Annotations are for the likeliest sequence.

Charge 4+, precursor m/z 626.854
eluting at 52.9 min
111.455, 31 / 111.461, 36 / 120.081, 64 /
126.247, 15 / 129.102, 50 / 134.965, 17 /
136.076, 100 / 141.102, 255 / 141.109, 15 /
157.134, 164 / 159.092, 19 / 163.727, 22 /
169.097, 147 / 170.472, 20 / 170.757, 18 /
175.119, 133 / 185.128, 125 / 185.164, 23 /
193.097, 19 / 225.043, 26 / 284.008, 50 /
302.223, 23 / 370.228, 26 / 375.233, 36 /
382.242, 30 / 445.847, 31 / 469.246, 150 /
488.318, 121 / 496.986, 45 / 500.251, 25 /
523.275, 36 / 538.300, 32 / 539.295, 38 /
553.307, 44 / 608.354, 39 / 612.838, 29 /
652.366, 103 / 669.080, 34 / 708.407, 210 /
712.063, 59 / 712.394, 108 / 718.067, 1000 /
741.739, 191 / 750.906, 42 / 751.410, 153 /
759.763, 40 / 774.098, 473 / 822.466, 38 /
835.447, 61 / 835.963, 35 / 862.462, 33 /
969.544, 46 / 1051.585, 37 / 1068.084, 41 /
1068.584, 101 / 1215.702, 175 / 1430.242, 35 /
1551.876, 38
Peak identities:
- 175.12: y1+ +R
- 375.23: y3+ +SL
- 488.32: y4+ +L
- 708.41: y6+ +GY
- 1215.70: y11+
- 608.35: y11++
- 718.07: y19+++
- 741.74: y20+++ +A
- 774.10: y21+++ +P
- 185.13: b2+ +LA
- 1068.08: y19-NH3++
- 157.13: a2+
- 141.10: internal AP-CO
- 169.10: internal AP
- 136.08: immonium Y
- 1068.58: y19-NH3++ iso1
Likeliest peptide: LAPAPTPAERREPPSLLGYLSLR
Reliability: highly likely
Mods: none
Formula: C113H186N32O32
Monoisotopic mass: 2503.3911 Da
Share of listed intensity explained: 65%
Source protein: Zinc finger protein 219 (ZNF219, Q9P2Y4)
Taxon: Homo sapiens
Observed mass: 2503.387 Da

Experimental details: Sample: Homo sapiens. Precursors were fragmented using HCD.